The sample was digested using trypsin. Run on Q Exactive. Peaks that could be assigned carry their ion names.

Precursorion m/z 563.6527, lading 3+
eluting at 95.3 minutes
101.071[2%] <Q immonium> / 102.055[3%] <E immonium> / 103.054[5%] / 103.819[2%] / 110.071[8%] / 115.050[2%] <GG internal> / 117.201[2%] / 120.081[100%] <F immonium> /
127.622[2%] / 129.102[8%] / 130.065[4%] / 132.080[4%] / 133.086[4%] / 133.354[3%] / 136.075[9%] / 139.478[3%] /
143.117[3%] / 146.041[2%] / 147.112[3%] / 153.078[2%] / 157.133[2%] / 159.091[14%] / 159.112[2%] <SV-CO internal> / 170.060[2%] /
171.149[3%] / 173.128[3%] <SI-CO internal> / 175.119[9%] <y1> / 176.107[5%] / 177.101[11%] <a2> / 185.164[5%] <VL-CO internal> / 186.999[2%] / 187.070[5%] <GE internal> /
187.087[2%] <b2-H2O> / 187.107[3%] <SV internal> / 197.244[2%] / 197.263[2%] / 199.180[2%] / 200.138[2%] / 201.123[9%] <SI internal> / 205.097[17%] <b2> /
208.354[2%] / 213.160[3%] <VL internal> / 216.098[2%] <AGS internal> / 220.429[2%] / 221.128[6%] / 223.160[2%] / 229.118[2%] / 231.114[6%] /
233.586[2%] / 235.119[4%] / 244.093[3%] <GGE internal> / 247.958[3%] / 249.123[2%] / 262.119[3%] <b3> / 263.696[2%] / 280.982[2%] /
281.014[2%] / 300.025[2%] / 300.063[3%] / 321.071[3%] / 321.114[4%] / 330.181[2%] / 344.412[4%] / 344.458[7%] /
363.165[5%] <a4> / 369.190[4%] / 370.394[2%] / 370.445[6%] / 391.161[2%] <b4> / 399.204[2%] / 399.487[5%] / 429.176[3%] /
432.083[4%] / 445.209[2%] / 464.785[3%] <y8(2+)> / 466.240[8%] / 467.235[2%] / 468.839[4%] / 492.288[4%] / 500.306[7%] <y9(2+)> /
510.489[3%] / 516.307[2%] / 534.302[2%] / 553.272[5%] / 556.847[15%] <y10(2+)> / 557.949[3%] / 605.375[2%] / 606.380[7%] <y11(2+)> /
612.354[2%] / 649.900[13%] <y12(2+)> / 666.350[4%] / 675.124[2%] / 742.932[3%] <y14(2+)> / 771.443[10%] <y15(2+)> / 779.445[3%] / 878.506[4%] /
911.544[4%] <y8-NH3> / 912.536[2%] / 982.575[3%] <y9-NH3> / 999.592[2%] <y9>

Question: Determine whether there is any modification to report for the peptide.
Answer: The answer is no.

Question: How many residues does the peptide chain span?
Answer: 16 residues in total.

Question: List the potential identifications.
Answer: {"FGGESVLAGSIIVRQR": "near certain, 99%"}

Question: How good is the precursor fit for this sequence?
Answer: The mass error is -0.4 ppm, as the calculated m/z is 563.6529.

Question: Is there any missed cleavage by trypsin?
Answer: n = 1; after R14.

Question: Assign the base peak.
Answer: m/z 120.081 represents F immonium, namely the immonium ion of phenylalanine.